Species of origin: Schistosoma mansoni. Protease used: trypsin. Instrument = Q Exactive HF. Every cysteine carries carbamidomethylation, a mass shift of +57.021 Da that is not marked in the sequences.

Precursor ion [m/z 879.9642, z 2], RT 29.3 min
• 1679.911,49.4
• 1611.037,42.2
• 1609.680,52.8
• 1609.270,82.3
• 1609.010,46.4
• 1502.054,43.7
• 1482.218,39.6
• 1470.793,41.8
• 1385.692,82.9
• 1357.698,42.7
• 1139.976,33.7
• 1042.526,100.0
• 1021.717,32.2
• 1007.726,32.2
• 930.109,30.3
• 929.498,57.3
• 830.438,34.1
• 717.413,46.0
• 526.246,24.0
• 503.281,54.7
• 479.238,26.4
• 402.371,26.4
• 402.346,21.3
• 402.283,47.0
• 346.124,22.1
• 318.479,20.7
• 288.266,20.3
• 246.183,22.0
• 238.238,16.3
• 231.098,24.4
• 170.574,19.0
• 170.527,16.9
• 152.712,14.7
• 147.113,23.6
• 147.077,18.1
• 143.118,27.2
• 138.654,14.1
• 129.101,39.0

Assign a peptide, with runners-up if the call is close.
TEDSLRKPDTIEQVK
Estimated confidence: almost certain

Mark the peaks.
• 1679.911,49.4 n/a
• 1611.037,42.2 n/a
• 1609.680,52.8 n/a
• 1609.270,82.3 n/a
• 1609.010,46.4 n/a
• 1502.054,43.7 n/a
• 1482.218,39.6 n/a
• 1470.793,41.8 n/a
• 1385.692,82.9 b12
• 1357.698,42.7 a12
• 1139.976,33.7 n/a
• 1042.526,100.0 b9
• 1021.717,32.2 n/a
• 1007.726,32.2 n/a
• 930.109,30.3 n/a
• 929.498,57.3 y8
• 830.438,34.1 b7
• 717.413,46.0 y6
• 526.246,24.0 n/a
• 503.281,54.7 y4
• 479.238,26.4 n/a
• 402.371,26.4 n/a
• 402.346,21.3 n/a
• 402.283,47.0 n/a
• 346.124,22.1 b3
• 318.479,20.7 n/a
• 288.266,20.3 n/a
• 246.183,22.0 y2
• 238.238,16.3 n/a
• 231.098,24.4 b2
• 170.574,19.0 n/a
• 170.527,16.9 n/a
• 152.712,14.7 n/a
• 147.113,23.6 y1
• 147.077,18.1 n/a
• 143.118,27.2 n/a
• 138.654,14.1 n/a
• 129.101,39.0 y1-18